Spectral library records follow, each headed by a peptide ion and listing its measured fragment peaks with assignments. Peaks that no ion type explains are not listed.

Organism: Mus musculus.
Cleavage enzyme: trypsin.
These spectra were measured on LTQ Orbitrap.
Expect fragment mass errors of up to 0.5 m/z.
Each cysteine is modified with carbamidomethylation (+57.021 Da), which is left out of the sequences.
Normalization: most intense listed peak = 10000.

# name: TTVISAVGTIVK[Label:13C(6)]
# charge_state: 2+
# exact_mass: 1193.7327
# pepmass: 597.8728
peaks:
302.1:2937 <b3>
484.4:2847 <b5-18>
523.4:1628 <y5>
573.4:3245 <b6>
588.8:10000 <p-18(2+)>
622.6:2264 <y6>
693.6:2114 <y7>
780.5:3767 <y8>
893.7:1383 <y9>
992.9:2036 <y10>
1042.7:3066 <b11>
END
Probability correct: 99%

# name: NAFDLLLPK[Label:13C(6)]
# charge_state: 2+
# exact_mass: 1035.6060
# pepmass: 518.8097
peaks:
158.2:936 <a2>
186.0:1486 <b2>
232.2:301 <y2-18>
250.3:1859 <y2>
333.3:1725 <b3>
363.3:2258 <y3>
461.8:283 <y8(2+)>
476.3:534 <y4>
509.8:3701 <p-18(2+)>
589.4:442 <y5>
657.4:718 <b6-17>
674.3:2346 <b6>
704.6:3333 <y6>
769.5:367 <b7-18>
770.4:1964 <b7-17>
787.3:2400 <b7>
851.6:10000 <y7>
END
Probability correct: 99%

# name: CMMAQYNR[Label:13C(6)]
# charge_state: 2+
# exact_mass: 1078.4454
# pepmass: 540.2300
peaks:
264.3:708 <a2>
292.2:1798 <b2>
295.3:571 <y2>
423.1:2340 <b3>
458.4:2479 <y3>
494.1:827 <b4>
531.4:10000 <p-18(2+)>
586.4:2622 <y4>
657.5:3472 <y5>
785.4:546 <b6>
788.4:6074 <y6>
END
Probability correct: 99%